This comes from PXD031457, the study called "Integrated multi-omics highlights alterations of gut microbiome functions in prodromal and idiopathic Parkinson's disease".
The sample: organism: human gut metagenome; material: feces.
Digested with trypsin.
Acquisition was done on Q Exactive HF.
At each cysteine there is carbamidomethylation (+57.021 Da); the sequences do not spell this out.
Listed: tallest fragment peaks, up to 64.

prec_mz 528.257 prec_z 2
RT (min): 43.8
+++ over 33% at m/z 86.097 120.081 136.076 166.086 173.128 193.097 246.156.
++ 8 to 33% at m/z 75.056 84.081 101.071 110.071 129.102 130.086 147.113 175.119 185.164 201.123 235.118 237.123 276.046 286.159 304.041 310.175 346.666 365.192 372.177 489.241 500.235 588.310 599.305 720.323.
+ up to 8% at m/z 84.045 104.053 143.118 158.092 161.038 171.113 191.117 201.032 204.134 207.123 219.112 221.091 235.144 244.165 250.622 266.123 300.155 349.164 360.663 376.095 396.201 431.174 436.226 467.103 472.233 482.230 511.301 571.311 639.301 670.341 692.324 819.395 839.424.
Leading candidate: GYPHHGAVAF
Confidence in the match: very low, 35%
Precursor neutral mass: 1054.499 Da
Fragment annotation: 166.086 y1; 237.123 y2; 221.091 b2; 720.323 b7; 360.663 b7(2+); 819.395 b8; 219.112 y2-H2O; 193.097 a2; 692.324 a7; 266.123 int(HGA); 365.192 int(HGAV); 372.177 int(PHH); 500.235 int(PHHGA); 599.305 int(PHHGAV); 110.071 imm. H; 120.081 imm. F; 136.076 imm. Y